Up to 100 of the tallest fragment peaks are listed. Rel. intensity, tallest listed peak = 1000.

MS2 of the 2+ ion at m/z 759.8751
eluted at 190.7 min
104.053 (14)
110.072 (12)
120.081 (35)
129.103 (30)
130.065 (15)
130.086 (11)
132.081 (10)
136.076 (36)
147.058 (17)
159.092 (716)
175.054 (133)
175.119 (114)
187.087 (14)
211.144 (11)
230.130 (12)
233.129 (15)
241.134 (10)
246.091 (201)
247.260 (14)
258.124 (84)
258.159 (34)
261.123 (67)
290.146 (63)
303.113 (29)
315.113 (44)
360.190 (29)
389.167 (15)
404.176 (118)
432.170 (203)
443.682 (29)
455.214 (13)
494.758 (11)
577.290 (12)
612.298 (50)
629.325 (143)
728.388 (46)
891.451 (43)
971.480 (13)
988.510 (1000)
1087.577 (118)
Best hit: [Carbamyl]-MAWVPYVPLEDR
How sure: strong
Modifications: carbamylation on the N-terminus; Mass error: +1.3 ppm; Matched intensity: 91%; Backbone bonds with an ion: 9 of 11; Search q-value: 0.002; Precursor neutral mass: 1517.736 Da
Peak annotations: {"y1": 175.119, "y2": 290.146, "y5": 629.325, "y6": 728.388, "y7": 891.451, "y8": 988.510, "y8^2": 494.758, "y9": 1087.577, "b1": 175.054, "b2": 246.091, "b3": 432.170, "y5-NH3": 612.298, "y8-NH3": 971.480, "a1": 147.058, "a3": 404.176, "internal PL": 211.144, "internal AW-CO": 230.130, "internal PY-CO": 233.129, "internal AW": 258.124, "internal PY": 261.123, "internal VPY": 360.190, "internal PLED": 455.214, "imm. M": 104.053, "imm. Y": 136.076, "imm. W": 159.092}

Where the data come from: The protein sample was treated with trypsin for digestion. Instrument for these spectra: Q Exactive.